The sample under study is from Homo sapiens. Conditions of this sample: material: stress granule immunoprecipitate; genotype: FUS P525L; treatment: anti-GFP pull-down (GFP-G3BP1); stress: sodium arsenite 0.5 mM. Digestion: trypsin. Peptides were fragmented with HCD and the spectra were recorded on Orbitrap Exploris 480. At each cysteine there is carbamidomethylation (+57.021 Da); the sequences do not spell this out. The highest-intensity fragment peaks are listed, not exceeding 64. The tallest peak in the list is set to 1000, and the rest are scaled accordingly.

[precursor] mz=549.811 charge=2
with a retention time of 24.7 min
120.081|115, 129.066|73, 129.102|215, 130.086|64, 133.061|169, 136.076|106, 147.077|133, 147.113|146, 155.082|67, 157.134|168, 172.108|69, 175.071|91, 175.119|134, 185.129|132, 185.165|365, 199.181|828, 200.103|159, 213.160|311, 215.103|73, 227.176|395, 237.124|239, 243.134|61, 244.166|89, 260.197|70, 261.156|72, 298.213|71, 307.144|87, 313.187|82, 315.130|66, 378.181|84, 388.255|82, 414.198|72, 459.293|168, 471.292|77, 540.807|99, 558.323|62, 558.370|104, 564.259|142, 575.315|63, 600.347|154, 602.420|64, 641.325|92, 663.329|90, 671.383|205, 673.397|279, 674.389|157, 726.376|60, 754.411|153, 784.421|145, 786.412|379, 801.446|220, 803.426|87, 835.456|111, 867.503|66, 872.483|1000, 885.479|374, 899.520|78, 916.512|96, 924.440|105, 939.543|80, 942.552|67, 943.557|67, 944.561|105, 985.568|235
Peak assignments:
129.102,y1-H2O
130.086,y1-NH3
147.113,y1
172.108,a2
200.103,b2
261.156,y2
313.187,b3
471.292,y4
540.807,p-H2O++
558.323,y5
899.520,y8
Call: QALLDSPLNK (confidence 90%)
Modifications: none | Chemical formula: C48H83N13O16 | Monoisotopic mass: 1097.6081 Da | Share of listed intensity explained: 11% | Measured neutral mass: 1097.607 Da | Order not fixed by the main ion series: Q1-A2, L4-D5, P7-L8
Likely interfering peptide: ILAQDVAQLK (2+, m/z 549.83): b2 227.176, y2 260.197, b3 298.213, y3 388.255, y4 459.293, y7 801.446, y8 872.483, y9 985.568